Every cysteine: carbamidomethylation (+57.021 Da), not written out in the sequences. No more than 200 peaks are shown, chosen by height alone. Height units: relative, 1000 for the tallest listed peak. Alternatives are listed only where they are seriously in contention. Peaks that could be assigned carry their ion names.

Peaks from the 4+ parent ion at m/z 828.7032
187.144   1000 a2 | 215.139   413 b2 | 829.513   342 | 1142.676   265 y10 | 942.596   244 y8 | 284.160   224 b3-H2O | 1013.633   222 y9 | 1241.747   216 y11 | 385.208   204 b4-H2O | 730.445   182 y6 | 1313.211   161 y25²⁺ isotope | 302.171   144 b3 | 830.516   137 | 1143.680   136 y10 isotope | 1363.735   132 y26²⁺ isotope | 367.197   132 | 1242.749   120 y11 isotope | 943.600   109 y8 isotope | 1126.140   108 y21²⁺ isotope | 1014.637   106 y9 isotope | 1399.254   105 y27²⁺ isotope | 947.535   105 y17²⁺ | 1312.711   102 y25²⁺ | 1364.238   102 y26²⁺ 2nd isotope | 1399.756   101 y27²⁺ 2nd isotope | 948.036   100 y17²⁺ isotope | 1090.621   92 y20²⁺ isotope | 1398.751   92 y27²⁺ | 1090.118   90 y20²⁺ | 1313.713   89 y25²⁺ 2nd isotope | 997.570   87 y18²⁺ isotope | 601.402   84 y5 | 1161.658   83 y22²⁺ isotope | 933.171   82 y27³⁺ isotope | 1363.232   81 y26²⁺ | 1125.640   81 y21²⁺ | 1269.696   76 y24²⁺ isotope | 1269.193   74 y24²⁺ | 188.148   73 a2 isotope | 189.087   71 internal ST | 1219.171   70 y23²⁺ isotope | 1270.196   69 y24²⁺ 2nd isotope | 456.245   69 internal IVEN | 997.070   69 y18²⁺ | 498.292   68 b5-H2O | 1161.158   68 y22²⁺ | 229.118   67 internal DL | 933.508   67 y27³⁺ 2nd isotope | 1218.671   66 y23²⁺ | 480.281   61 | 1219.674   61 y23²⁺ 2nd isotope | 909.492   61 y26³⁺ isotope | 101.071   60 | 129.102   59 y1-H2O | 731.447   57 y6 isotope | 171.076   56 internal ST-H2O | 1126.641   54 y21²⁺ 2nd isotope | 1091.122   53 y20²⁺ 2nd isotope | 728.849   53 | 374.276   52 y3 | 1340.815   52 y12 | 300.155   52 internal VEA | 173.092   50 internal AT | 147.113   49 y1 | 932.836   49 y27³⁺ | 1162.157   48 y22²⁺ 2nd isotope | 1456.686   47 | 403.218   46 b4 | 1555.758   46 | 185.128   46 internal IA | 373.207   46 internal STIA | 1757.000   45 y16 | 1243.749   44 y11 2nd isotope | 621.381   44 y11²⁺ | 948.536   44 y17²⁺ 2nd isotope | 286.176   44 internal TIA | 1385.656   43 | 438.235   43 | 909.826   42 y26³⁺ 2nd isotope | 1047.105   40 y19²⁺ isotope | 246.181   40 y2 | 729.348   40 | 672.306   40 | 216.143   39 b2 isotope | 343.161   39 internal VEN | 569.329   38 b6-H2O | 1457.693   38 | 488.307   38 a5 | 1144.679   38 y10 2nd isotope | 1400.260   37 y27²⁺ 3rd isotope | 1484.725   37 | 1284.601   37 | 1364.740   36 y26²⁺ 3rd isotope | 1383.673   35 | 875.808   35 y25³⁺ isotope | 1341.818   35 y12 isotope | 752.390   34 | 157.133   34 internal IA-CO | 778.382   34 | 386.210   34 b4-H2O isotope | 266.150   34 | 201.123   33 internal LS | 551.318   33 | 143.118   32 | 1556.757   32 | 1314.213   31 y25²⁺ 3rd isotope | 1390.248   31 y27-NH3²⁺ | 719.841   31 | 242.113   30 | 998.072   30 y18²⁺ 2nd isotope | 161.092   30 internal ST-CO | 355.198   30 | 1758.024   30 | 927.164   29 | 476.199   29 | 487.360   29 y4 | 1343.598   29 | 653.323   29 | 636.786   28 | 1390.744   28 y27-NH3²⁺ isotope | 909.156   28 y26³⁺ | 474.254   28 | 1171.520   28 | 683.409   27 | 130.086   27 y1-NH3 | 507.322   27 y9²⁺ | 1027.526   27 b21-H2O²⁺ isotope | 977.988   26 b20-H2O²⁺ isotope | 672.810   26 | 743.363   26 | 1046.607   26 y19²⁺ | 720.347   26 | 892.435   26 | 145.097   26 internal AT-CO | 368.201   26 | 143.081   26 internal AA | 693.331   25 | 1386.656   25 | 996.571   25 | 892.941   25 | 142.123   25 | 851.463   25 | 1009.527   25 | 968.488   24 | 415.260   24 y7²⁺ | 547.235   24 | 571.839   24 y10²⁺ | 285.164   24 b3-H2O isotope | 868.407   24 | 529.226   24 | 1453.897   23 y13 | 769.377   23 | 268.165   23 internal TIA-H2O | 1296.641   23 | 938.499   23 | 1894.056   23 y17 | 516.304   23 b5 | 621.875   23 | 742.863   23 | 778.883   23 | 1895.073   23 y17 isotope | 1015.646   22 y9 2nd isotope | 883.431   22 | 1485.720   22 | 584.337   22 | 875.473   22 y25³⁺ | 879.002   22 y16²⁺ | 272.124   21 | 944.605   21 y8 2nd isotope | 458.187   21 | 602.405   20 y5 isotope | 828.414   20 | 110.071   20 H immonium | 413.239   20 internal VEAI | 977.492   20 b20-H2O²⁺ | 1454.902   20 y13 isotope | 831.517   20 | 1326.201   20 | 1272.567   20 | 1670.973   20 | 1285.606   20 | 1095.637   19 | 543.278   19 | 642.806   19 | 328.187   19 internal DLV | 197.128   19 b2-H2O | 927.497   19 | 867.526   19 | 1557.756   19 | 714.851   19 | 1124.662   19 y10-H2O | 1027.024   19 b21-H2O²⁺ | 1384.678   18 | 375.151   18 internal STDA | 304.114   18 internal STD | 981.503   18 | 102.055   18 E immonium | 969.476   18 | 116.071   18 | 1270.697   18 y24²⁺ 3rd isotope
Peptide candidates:
1. TLSTIATSTDAASVVHSTDLVVEAIVENLKVK (confidence 99%)
Mods: none
Calculated mass: 3310.7872 Da
Error: -1.0 ppm
Order not fixed by the main ion series: T1-L2, S17-D19

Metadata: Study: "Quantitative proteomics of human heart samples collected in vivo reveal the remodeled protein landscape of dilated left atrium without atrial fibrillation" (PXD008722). Derived from Homo sapiens. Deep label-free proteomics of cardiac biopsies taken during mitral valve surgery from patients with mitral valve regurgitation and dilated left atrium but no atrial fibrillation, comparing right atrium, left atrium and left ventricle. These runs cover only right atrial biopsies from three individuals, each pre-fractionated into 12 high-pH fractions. The sample: material: right atrium biopsy; clinical group: mitral valve regurgitation; fraction: 5. The protein sample was treated with trypsin for digestion. Acquisition: HCD on Q Exactive.